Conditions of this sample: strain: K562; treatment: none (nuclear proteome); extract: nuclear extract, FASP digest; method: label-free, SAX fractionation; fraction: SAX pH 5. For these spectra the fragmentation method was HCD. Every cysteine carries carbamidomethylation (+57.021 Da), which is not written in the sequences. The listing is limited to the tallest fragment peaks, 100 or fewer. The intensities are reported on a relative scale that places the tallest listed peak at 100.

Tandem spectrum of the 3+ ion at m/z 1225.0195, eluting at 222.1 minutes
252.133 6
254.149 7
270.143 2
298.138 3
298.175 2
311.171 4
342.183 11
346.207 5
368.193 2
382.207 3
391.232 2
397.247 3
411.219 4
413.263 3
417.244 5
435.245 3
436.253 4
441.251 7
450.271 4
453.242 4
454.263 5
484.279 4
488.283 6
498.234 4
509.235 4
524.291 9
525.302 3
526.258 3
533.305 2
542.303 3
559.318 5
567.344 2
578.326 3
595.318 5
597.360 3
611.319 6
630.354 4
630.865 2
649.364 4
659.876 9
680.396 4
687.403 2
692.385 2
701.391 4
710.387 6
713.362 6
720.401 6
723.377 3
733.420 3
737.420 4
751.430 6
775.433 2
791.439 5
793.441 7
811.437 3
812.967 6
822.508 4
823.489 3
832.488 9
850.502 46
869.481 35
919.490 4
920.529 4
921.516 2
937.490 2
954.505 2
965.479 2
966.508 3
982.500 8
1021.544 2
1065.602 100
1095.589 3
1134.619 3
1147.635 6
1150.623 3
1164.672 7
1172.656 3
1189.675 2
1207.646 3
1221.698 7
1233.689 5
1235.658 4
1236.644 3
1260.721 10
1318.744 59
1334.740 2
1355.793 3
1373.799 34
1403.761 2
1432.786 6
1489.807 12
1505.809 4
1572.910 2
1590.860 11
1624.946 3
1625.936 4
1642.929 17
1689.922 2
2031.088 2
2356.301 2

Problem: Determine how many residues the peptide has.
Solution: A total of 39 residues.

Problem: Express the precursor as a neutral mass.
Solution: In daltons, 3672.037, from (m/z − 1.00728) × 3.

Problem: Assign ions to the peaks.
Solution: 346.207 y3 +AQK, 417.244 y4 +A, 488.283 y5 +A, 559.318 y6 +A, 630.354 y7 +A, 701.391 y8 +A, 869.481 y10 +PA, 435.245 y10++, 1065.602 y12 +PV, 533.305 y12++, 1164.672 y13 +V, 1221.698 y14 +G, 1318.744 y15 +P, 659.876 y15++, 1432.786 y16 +N, 1489.807 y17 +G, 1590.860 y18 +T, 1689.922 y19 +V, 2031.088 y22 +PML, 1150.623 y25++ +PTA, 454.263 b5, 751.430 b8 +PSL, 850.502 b9 +V, 1147.635 b12 +PAE, 1260.721 b13 +I, 1373.799 b14 +L, 1642.929 b17 +PTA, 1403.761 y30-NH3++, 436.253 b5-H2O, 733.420 b8-H2O, 832.488 b9-H2O, 1355.793 b14-H2O, 822.508 a9, 252.133 PTA-H2O internal, 254.149 GPV internal, 270.143 PTA internal, 298.138 PAE internal, 298.175 PSL internal, 311.171 PAAA internal, 342.183 PML internal, 368.193 NPGV internal, 382.207 PAAAA internal, 397.247 PSLV internal, 441.251 PMLV internal, 450.271 PGVPV internal, 453.242 PAAAAA internal, 498.234 PTAPM internal, 542.303 PMLVT internal, 611.319 PTAPML internal

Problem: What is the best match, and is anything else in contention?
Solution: LGPVSPSLVPAEILPTAPMLVTGNPGVPVPAAAAAAAQK
P(correct): 99%

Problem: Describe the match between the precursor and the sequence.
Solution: Calc. m/z 1225.0181, error +1.2 ppm.

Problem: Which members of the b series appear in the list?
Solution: b5, b8, b9, b12, b13, b14 and b17.

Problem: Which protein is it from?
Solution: Muscleblind-like protein 1 (MBNL1, Q9NR56), residues 137 to 175.